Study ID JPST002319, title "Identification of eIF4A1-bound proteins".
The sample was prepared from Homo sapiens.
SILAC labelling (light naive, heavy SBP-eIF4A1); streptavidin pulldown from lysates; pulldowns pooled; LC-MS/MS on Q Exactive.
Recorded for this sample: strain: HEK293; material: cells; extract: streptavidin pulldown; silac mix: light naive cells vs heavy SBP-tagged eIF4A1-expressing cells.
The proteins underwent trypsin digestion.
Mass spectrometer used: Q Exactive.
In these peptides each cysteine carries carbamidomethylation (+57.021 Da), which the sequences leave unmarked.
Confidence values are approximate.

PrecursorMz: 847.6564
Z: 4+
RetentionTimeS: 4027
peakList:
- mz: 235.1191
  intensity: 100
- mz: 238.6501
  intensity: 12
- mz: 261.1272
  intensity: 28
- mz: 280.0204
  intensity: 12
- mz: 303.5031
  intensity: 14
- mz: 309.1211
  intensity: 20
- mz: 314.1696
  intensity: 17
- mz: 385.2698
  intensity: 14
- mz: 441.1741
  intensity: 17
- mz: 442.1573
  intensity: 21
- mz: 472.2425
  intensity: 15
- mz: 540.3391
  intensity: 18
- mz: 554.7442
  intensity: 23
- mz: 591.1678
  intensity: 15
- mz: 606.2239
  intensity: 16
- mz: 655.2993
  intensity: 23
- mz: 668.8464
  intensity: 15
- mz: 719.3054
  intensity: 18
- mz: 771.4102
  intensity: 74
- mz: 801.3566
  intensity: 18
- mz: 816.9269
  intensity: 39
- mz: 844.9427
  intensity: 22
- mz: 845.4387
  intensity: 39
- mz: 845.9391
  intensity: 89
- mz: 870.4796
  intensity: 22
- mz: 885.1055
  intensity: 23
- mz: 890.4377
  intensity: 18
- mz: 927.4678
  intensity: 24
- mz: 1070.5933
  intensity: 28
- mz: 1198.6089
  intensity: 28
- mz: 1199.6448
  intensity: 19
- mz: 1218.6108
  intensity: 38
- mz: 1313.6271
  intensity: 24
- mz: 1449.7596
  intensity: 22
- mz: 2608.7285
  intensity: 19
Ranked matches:
1) IM[Oxidation]QNTDPHSQEYVEHLK[Label:13C(6)15N(2)]DEAQVCAIIER[Label:13C(6)15N(4)], probability 0.90
Modifications: oxidation on M2, a heavy SILAC label on K17 and a heavy SILAC label on R28
Elemental formula: C130[13C]12H225N35[15N]6O50S2
Theoretical neutral mass: 3386.5990 Da
Bonds covered: 9 of 27
Order taken from the database: I1-M2, Q3-D6, P7-L16, E19-Q21, C23-A24, E27-R28
Annotation:
314.1696 y2
540.3391 y4
771.4102 y6
870.4796 y7
1198.6089 y10
1313.6271 y11
1449.7596 y12
890.4377 y22^3+
261.1272 b2
719.3054 b6